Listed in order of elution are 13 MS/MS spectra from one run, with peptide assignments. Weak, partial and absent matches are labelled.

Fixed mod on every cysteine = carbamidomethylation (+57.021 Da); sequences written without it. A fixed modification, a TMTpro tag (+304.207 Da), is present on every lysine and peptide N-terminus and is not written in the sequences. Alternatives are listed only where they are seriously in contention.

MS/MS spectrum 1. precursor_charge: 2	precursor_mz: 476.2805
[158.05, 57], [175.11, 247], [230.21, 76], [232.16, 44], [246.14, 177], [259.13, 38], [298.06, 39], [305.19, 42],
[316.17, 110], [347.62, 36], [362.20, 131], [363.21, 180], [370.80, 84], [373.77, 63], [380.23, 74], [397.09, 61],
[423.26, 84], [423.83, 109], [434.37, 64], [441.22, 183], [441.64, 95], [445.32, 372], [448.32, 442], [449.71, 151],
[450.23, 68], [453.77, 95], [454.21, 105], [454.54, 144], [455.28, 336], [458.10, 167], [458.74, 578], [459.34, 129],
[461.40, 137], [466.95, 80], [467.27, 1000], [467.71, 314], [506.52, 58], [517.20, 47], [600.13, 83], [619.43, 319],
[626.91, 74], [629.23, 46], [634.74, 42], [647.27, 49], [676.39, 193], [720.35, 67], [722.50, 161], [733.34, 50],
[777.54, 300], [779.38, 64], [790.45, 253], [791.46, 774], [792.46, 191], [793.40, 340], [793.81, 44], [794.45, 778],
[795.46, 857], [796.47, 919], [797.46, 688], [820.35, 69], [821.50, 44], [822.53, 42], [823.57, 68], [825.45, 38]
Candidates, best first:
1. GSGLGTR (0.70)
2. GSVATGR (0.05)
3. another sequence or form (0.25)
More than one sequence is compatible with the scan.
Peaks accounted for, assuming the first:
158.05: y1-NH3
175.11: y1
259.13: y2-NH3
316.17: y3-NH3
362.20: b1
467.27: precursor-H2O 2+
506.52: b3
619.43: b4
676.39: b5
777.54: b6

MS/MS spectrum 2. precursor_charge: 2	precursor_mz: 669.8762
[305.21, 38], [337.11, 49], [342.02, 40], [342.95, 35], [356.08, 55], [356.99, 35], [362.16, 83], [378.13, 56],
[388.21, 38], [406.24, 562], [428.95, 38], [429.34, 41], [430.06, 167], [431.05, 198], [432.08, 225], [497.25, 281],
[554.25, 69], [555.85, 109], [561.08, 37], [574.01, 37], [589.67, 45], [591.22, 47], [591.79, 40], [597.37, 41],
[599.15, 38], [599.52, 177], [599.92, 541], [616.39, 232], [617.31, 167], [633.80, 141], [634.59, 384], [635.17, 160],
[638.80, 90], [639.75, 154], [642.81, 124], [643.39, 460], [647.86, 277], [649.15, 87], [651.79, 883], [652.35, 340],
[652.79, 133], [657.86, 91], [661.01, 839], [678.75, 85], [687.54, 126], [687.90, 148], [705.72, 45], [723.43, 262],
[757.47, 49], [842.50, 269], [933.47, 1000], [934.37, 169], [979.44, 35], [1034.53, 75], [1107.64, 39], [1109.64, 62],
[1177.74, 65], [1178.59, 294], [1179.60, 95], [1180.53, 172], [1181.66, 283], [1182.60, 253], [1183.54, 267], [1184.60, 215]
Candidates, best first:
1. TPLPEHQGR (0.55)
2. another sequence or form (0.45)
Peaks accounted for:
362.16: y6 2+
378.13: a1
406.24: b1
497.25: y4
616.39: b3
661.01: precursor-H2O 2+
723.43: y6
842.50: b5
933.47: y8
934.37: y8 M+1
979.44: b6
1107.64: b7

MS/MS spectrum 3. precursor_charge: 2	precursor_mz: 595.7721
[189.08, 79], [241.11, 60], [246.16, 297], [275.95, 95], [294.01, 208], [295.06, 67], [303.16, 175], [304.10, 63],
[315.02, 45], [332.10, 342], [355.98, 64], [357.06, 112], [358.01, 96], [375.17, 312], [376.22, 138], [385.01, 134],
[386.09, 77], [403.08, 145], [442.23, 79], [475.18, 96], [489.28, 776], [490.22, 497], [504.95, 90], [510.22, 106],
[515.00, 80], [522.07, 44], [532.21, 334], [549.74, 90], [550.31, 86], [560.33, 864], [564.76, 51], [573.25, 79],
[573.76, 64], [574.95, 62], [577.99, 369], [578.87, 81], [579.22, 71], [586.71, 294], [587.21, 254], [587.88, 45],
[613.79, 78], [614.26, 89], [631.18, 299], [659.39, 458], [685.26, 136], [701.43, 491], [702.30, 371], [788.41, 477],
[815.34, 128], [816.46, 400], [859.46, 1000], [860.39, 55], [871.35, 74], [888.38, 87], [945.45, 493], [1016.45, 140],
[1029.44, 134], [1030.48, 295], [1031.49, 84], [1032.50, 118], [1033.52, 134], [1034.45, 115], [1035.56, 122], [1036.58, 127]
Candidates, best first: unknown

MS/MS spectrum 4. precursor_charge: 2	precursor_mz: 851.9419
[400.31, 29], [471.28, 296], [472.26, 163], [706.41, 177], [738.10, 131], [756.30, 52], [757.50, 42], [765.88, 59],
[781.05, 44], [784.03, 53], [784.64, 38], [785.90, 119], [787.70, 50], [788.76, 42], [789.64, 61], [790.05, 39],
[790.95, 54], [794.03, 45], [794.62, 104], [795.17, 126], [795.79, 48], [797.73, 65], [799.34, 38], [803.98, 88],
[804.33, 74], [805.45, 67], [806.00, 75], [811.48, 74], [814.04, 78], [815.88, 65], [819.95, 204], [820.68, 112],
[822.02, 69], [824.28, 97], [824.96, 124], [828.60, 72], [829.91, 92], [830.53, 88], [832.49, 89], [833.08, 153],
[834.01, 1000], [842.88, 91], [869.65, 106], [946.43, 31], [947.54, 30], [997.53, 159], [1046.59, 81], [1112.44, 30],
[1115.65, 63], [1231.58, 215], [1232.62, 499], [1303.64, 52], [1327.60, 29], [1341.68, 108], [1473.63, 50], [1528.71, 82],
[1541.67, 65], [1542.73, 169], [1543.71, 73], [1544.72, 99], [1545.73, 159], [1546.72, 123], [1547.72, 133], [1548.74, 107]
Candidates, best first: no peptide assigned

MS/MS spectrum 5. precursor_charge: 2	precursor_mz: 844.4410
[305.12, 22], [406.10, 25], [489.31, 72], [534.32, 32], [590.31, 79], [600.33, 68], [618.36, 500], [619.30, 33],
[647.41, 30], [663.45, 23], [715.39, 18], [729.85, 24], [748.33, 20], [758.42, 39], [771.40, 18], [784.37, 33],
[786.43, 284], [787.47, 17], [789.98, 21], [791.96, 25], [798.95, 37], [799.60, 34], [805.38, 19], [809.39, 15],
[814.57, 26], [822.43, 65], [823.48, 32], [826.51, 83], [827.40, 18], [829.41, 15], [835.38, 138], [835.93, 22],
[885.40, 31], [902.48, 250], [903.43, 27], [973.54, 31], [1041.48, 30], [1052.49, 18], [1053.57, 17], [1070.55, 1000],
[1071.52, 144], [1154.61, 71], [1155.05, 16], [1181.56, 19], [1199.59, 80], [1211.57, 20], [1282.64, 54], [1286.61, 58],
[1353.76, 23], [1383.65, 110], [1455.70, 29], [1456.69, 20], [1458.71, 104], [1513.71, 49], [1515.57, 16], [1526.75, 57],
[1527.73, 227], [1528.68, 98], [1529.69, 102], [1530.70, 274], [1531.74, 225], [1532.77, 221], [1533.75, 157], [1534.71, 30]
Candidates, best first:
1. PSEPAPGTLGAACR (0.90)
Peaks accounted for:
406.10: y3
489.31: b2
534.32: y5
590.31: a3
618.36: b3
619.30: b3 M+1
647.41: y6
715.39: b4
748.33: y7
758.42: a5
786.43: b5
835.38: precursor-H2O 2+
885.40: y9-NH3
902.48: y9
903.43: y9 M+1
973.54: y10
1041.48: b8
1052.49: y11-H2O
1070.55: y11
1071.52: y11 M+1
1154.61: b9
1181.56: y12-H2O
1199.59: y12
1211.57: b10
1282.64: b11
1286.61: y13
1353.76: b12
1513.71: b13

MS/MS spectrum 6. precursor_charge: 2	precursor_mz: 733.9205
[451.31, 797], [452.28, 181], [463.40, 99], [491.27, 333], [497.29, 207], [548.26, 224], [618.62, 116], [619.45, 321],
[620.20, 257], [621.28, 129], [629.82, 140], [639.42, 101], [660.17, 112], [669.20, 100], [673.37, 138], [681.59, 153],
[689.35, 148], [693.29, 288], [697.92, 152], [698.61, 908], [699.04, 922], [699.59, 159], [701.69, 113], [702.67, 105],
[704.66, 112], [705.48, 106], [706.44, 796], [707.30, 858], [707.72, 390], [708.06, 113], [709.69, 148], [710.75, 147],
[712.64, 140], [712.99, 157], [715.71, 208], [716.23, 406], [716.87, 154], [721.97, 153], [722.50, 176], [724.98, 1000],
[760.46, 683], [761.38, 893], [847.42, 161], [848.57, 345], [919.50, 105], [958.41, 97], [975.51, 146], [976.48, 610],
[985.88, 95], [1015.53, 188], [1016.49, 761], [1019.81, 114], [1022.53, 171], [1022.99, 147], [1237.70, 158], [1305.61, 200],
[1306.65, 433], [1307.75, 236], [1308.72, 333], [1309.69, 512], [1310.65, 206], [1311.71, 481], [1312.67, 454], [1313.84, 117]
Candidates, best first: unknown

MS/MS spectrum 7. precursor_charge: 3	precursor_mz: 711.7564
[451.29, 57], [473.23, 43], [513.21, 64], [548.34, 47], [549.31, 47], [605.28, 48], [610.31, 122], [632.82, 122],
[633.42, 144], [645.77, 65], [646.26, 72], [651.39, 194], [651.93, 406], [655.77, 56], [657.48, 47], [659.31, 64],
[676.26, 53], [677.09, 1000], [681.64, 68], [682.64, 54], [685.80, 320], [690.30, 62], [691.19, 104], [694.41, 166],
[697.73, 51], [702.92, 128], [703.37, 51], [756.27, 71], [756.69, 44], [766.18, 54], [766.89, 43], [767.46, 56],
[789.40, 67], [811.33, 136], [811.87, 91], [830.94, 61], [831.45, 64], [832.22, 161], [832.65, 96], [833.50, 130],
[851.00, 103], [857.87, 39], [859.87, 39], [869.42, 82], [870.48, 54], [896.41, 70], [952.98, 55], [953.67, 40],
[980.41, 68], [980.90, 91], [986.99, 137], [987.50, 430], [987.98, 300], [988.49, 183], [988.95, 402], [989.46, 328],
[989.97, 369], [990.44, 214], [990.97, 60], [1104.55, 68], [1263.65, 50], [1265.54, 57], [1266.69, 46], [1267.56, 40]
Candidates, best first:
1. EAVLDKPGIEGVAAR (0.50)
2. another sequence or form (0.50)
Peaks accounted for:
632.82: b6 2+
651.39: y10 2+
681.64: b7 2+
832.65: b5
869.42: y9
870.48: y9 M+1

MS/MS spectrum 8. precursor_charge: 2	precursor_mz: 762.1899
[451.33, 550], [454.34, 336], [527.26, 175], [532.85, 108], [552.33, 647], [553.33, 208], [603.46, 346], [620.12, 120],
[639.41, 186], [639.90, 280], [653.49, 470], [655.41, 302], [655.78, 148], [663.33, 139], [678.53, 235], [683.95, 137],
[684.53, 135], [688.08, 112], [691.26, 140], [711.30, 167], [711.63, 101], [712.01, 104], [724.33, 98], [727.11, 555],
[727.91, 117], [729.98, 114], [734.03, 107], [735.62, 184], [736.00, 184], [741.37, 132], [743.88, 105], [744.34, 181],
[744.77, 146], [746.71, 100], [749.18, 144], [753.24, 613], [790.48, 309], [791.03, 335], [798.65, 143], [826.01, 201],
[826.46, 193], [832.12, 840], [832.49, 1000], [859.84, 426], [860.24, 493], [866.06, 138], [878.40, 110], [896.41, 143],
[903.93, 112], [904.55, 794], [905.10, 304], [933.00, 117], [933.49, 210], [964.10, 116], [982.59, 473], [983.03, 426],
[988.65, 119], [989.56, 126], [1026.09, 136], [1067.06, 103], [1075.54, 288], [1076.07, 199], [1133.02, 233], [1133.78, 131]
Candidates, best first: no peptide assigned

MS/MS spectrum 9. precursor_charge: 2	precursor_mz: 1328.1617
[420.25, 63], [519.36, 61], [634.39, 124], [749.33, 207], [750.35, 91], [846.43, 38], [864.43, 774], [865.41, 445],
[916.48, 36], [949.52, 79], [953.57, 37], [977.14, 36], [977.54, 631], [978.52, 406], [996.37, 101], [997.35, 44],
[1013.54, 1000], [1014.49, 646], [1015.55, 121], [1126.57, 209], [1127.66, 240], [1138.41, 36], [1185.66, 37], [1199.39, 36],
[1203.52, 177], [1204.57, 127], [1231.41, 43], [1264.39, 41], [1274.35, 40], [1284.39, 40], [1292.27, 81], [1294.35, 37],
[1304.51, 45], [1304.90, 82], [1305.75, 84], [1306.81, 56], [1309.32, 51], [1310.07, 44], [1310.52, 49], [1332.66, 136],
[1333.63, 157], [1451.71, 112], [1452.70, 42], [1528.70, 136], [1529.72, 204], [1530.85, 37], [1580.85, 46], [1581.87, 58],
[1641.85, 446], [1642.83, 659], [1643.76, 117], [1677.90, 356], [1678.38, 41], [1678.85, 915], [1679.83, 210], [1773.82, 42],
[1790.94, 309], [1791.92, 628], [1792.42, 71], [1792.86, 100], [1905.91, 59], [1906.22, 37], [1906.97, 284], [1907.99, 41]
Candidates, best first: not identified

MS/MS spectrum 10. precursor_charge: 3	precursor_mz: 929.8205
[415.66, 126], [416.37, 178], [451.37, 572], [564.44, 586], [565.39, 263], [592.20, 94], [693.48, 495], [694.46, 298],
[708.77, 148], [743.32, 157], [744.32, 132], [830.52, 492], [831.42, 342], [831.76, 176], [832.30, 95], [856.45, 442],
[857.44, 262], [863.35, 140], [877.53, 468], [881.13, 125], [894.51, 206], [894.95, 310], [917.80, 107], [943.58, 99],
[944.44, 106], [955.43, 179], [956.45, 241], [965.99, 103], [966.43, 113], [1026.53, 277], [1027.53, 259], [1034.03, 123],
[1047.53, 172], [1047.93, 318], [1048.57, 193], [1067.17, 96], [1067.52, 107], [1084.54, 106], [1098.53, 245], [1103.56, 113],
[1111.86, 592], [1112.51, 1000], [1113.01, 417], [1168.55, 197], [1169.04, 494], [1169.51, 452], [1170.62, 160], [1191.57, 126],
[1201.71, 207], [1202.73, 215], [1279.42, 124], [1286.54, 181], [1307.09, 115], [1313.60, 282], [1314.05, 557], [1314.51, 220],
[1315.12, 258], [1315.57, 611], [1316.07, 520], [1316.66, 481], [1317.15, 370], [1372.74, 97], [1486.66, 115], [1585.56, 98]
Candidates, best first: no reliable match

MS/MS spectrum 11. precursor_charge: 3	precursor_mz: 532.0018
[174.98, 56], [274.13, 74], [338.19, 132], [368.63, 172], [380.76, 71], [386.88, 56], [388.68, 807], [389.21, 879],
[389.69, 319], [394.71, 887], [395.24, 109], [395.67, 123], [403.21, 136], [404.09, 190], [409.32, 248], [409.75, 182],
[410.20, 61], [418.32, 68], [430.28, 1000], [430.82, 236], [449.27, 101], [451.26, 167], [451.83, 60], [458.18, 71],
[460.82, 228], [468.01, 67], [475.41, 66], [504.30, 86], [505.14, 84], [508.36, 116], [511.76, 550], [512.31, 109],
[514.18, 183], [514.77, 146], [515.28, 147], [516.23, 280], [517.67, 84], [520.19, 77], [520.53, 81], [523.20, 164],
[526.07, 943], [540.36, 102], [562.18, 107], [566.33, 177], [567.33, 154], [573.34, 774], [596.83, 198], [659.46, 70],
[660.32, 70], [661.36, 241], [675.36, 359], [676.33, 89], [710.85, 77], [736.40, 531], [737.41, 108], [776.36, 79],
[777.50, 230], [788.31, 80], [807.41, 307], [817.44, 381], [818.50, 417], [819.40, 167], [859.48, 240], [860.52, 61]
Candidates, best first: no peptide assigned

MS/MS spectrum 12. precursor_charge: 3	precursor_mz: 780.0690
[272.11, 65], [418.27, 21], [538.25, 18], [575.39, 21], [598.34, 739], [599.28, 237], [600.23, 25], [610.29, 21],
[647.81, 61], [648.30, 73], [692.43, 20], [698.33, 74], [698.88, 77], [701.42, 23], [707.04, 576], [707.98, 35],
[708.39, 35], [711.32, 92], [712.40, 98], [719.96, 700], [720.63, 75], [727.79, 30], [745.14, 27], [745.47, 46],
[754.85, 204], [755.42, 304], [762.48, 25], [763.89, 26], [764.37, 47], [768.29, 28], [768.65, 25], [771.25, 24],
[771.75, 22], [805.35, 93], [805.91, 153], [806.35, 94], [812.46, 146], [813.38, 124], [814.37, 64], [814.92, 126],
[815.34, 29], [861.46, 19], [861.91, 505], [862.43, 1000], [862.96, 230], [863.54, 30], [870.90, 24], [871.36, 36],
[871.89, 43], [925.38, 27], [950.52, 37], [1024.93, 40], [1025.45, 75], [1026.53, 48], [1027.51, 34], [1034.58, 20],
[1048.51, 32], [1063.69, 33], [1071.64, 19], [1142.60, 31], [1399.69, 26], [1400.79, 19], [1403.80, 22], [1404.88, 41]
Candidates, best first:
1. PETETWTYTLTIPNDPR (0.99)
Peaks accounted for:
272.11: y2
598.34: y5
599.28: y5 M+1
647.81: b8-H2O 2+
698.33: b9-H2O 2+
707.04: b9 2+
711.32: y6
754.85: b10-H2O 2+
763.89: b10 2+
805.35: b11-H2O 2+
812.46: y7
861.91: b12-H2O 2+
862.43: b5
870.90: b12 2+
925.38: y8
1048.51: b6

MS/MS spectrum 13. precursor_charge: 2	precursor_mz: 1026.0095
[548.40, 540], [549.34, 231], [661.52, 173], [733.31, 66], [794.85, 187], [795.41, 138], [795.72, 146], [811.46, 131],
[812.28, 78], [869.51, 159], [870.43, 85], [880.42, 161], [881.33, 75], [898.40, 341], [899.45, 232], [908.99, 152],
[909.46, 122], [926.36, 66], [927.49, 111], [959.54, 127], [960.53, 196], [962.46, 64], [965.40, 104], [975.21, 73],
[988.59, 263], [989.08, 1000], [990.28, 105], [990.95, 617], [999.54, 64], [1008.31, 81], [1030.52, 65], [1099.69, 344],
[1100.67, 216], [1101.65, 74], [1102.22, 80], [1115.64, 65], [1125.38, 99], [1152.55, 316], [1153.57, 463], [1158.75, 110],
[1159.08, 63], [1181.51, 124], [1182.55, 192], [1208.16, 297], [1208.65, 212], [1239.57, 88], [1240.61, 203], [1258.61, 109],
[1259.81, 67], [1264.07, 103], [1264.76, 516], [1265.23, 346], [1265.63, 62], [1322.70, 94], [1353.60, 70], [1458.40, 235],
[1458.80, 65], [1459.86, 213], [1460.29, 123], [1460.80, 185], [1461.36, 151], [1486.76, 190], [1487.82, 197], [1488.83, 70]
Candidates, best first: no peptide assigned

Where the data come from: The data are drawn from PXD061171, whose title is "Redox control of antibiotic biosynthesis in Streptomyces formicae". Sample species: Streptomyces formicae. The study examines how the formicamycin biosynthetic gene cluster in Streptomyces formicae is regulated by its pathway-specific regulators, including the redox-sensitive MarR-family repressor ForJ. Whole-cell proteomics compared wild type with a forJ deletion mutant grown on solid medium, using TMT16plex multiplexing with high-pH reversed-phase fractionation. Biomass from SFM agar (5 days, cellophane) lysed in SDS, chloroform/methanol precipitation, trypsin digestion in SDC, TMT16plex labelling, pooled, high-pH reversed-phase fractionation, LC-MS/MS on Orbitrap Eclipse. Sample details: material: whole-cell biomass; medium: SFM agar; time: 5 days growth. The protease used was trypsin. Fragmentation: CID; instrument: Orbitrap Eclipse. MS2 resolution: low (0.5 m/z tolerance).